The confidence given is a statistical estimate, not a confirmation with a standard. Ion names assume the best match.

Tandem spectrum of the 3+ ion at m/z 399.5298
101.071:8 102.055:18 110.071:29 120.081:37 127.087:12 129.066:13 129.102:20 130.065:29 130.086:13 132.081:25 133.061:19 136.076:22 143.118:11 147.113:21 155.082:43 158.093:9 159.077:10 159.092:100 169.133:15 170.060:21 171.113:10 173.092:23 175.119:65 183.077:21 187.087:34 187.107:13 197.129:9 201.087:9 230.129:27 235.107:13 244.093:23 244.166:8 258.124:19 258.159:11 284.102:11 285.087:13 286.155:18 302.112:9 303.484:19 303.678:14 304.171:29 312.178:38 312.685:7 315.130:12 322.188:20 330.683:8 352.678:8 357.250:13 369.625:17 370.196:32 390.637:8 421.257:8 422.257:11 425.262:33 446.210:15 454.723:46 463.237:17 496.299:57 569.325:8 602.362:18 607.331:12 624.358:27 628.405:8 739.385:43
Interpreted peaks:
  175.119 y1 +R
  312.178 y2 +H
  425.262 y3 +L
  496.299 y4 +A
  624.358 y5 +Q
  312.685 y5^2
  739.385 y6 +D
  370.196 y6^2
  463.237 y7^2 +W
  201.087 b2 +EA
  158.093 y1-17
  607.331 y5-17
  304.171 y5-17^2
  454.723 y7-17^2
  183.077 b2-18
  102.055 a1
  173.092 a2
  230.129 int AW-28
  244.093 int DQ
  258.124 int AW
  302.112 int WD
  315.130 int DQA
  322.188 int ALH
  101.071 immonium Q
  110.071 immonium H
  159.092 immonium W
Candidate: EAAWDQALHR, high
Theoretical neutral mass: 1195.5734 Da
Bond coverage: 8 of 9
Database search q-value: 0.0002
Precursor neutral mass: 1195.568 Da
Stretches of unproven order: E1-A2

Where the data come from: The study's record names Homo sapiens and Mus musculus. Sample conditions: material: pancreatic islets. The proteins underwent trypsin digestion. Setup: Q Exactive, HCD.